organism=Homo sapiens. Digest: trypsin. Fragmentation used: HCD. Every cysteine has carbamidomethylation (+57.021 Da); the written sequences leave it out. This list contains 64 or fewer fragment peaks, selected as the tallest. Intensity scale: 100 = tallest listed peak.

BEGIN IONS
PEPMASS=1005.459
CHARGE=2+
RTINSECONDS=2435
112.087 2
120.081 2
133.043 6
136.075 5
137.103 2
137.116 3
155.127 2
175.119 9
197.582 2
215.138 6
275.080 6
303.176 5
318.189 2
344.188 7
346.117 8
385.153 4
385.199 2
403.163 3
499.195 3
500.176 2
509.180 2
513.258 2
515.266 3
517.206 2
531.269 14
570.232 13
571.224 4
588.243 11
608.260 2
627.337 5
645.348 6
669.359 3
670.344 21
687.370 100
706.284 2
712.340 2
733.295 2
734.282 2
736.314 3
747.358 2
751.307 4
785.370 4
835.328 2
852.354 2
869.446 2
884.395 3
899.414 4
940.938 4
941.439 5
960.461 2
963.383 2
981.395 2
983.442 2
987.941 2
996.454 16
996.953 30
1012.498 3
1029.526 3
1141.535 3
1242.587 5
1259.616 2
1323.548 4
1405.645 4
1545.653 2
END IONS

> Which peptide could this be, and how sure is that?
EICNAYTELNDPMRQR - near certain

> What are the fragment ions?
mz,ion
112.087,imm R-NH3
133.043,imm C(cam)
136.075,imm Y
175.119,y1+
215.138,a2+
275.080,internal CN
303.176,y2+
346.117,internal CNA
385.153,b3-H2O+
385.199,internal PMR
403.163,b3+
499.195,b4-H2O+
500.176,b4-NH3+
509.180,internal CNAY
513.258,internal PMRQ
515.266,y8++
517.206,b4+
570.232,b5-H2O+
588.243,b5+
670.344,y5-NH3+
687.370,y5+
733.295,b6-H2O+
734.282,b6-NH3+
747.358,y12++
751.307,b6+
785.370,y6-NH3+
835.328,b7-NH3+
852.354,b7+
884.395,y14++
899.414,y7-NH3+
940.938,y15++
941.439,y15++ isotope
963.383,b8-H2O+
981.395,b8+
996.454,prec-H2O++
996.953,prec-NH3++
1012.498,y8-NH3+
1029.526,y8+
1141.535,y9-NH3+
1242.587,y10-NH3+
1259.616,y10+
1323.548,b11+
1405.645,y11-NH3+

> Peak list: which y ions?
y1, y2, y5, y8, y10, y12, y14 and y15.

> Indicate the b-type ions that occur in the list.
b3, b4, b5, b6, b7, b8 and b11.

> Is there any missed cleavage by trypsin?
After R14; 1 in total.

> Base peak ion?
For m/z 687.370, the assignment is y5+: the last 5 residues (PMRQR), charge 1+.